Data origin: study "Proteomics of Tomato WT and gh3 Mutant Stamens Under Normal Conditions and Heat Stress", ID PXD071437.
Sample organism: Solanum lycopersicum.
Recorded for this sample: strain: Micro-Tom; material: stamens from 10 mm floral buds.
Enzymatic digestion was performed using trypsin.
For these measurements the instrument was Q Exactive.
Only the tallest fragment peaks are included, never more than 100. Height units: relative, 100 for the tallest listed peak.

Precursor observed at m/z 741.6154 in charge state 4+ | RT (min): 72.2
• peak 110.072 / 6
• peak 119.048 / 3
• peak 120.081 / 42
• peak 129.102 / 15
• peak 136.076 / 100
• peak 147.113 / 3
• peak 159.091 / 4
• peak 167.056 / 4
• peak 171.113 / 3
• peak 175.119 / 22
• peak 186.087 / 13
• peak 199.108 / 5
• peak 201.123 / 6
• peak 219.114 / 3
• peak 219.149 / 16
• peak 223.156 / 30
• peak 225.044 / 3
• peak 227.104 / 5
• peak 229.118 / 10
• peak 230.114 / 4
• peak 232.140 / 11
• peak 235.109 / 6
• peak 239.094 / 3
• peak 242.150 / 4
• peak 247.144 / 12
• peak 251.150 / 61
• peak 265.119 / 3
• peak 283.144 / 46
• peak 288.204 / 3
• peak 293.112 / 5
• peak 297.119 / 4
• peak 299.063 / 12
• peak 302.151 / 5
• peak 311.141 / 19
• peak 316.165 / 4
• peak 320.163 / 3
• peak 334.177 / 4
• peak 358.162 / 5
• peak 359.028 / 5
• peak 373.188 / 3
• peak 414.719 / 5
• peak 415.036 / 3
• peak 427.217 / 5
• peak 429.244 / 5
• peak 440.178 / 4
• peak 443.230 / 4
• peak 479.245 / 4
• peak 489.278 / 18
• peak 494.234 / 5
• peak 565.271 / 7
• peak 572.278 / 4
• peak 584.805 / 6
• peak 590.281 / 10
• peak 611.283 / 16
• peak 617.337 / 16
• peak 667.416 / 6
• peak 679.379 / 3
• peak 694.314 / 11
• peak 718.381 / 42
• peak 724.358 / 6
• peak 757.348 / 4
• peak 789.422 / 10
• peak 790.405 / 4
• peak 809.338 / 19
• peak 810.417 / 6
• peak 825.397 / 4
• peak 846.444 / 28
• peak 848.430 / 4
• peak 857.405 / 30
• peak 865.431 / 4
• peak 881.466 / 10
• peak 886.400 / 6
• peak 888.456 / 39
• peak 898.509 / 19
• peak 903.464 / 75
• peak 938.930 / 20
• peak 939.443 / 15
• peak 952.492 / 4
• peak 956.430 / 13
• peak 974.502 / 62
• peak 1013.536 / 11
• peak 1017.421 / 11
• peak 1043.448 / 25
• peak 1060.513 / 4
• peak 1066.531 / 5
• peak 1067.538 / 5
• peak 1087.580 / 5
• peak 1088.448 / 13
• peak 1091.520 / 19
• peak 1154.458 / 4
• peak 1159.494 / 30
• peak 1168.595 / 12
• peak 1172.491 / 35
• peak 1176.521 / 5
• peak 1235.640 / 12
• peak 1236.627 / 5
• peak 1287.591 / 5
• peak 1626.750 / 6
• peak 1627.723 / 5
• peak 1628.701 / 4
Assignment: HLPMYDEMAAKPTVEYIAGGATQNSIR (secure, 99%)
PTMs: none
Share of listed intensity explained: 52%
Bonds covered: 18 of 26
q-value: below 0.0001
Source protein: Adenosine kinase (LOC101244800, A0A3Q7HWL8)
Protein positions: 43-69
Species: Solanum lycopersicum
Measured neutral mass: 2962.432 Da
Fragment matches: {"imm(Y)": 136.076, "y9": 903.464, "y10": 974.502, "b2": 251.150, "y6": 718.381, "b15++": 857.405, "b10": 1159.494, "a2": 223.156, "y8": 846.444, "y1": 175.119, "b16++": 938.930, "y4": 489.278, "y5": 617.337, "b9": 1088.448, "internal-AGG": 186.087, "b8": 1017.421, "internal-PTVEY": 590.281, "y7": 789.422, "internal-VE": 229.118, "internal-TV": 201.123, "imm(H)": 110.072, "internal-PT": 199.108, "y8-H2O++": 414.719, "internal-EY": 293.112, "internal-PTVE": 427.217, "y11": 1087.580, "b11": 1287.591, "y9-H2O++": 443.230, "b4": 479.245, "internal-TQ": 230.114, "internal-IAG": 242.150, "y15++": 790.405, "internal-EY-CO": 265.119, "y2": 288.204, "internal-PT-CO": 171.113}
Probably mixed in: FYESFDEAFDGR (2+), giving y2 232.140, b2 311.141, y4 494.234, y5 565.271, y6 694.314, y7 809.338, y9 1043.448, y10 1172.491